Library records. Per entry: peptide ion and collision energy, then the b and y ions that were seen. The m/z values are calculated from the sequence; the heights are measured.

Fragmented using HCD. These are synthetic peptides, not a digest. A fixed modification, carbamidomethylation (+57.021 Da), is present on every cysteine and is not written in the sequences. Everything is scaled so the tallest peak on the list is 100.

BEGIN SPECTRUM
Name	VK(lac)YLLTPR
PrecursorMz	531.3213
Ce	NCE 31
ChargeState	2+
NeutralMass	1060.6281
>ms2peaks
175.119 24% <y1>, 272.172 13% <y2>, 300.192 44% <b2>,
300.197 44% <y5++>, 373.219 12% <y3>, 463.255 18% <b3>,
481.787 4% <y7++>, 486.303 18% <y4>, 576.339 4% <b4>,
599.388 29% <y5>, 689.423 1% <b5>, 762.451 100% <y6>,
962.567 10% <y7>
END SPECTRUM

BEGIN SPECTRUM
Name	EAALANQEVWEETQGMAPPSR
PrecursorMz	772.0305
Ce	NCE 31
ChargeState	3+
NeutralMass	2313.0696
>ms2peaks
175.119 24% <y1>, 201.087 15% <b2>, 228.632 22% <y4++>,
262.151 2% <y2>, 264.150 1% <y5++>, 272.124 18% <b3>,
329.671 1% <y6++>, 359.204 19% <y3>, 385.208 3% <b4>,
422.211 1% <y8++>, 456.257 100% <y4>, 527.294 43% <y5>,
570.288 2% <b6>, 658.334 15% <y6>, 694.817 1% <y12++>,
698.347 3% <b7>, 715.356 66% <y7>, 827.389 3% <b8>,
843.414 18% <y8>, 926.458 17% <b9>, 944.462 10% <y9>,
1073.504 7% <y10>, 1112.537 6% <b10>, 1202.547 9% <y11>,
1241.580 8% <b11>, 1370.622 3% <b12>, 1388.626 6% <y12>,
1487.695 1% <y13>, 1616.737 1% <y14>
END SPECTRUM

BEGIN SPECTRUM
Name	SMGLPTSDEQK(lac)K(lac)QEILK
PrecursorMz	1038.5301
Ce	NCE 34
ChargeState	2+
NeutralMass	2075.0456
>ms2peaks
147.113 13% <y1>, 219.080 39% <b2>, 260.197 13% <y2>,
276.101 100% <b3>, 373.281 6% <y3>, 389.185 4% <b4>,
502.324 9% <y4>, 630.382 14% <y5>, 830.498 17% <y6>,
844.441 22% <y13++>, 1030.614 11% <y7>, 1158.673 7% <y8>,
1287.715 7% <y9>, 1402.742 8% <y10>, 1489.774 17% <y11>,
1590.822 10% <y12>, 1687.875 35% <y13>
END SPECTRUM

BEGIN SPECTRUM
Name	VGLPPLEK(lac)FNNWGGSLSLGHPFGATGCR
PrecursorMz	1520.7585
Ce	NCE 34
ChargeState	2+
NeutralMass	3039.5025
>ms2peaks
175.119 83% <y1>, 270.181 92% <b3>, 367.234 90% <b4>,
1059.479 100% <y10>
END SPECTRUM